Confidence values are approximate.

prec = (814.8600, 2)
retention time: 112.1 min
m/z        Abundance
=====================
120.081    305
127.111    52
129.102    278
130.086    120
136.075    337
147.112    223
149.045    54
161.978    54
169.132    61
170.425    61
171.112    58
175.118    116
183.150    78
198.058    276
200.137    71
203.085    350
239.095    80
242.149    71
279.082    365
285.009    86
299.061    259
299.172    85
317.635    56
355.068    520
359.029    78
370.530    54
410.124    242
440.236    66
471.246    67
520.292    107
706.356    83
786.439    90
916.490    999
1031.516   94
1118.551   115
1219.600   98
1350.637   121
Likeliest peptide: M(ox)MMTSDPIADMLTR (uncertain); or MM(ox)MTSDPIADMLTR (uncertain)
Precursor neutral mass: 1627.705 Da
Peaks accounted for under the best match:
175.118: y1
279.082: b2
410.124: b3
520.292: y4
706.356: y6
916.490: y8
1031.516: y9
1118.551: y10
1219.600: y11
1350.637: y12

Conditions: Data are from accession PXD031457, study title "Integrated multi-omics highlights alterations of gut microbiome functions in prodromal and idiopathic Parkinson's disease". Digestion was done with trypsin. The spectra were recorded on Q Exactive HF.